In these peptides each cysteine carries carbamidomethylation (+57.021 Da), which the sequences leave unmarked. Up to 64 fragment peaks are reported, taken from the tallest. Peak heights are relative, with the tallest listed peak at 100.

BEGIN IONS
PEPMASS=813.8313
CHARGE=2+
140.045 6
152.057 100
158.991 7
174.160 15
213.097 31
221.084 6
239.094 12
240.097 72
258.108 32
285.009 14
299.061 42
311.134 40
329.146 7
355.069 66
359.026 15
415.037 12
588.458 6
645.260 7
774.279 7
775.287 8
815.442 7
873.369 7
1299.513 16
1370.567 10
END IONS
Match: EQAYDFVEDDTTHG [90%]
Molecular formula: C69H95N17O29
Cleavages seen: 6 of 13
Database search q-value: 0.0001
Source protein: Structural maintenance of chromosomes protein 3 (smc-3, B2FDA8)
Residues: 1248-1261
Taxon: Caenorhabditis elegans
Observed mass: 1625.648 Da
Residues whose order the peaks leave open: E1-Q2, Y4-F6, D9-T12, H13-G14
Labelled peaks: 213.10 y2 +HG, 645.26 y6, 774.28 y7 +E, 873.37 y8 +V, 258.11 b2 +EQ, 329.15 b3 +A, 240.10 b2-H2O, 311.13 b3-H2O

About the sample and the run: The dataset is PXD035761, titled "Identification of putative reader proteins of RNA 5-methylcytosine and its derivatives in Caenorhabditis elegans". The sample under study is from Caenorhabditis elegans. Enzyme used for proteolysis: trypsin. Instrument | Q Exactive. Charge deconvolution was applied to those fragments whose charge was readable.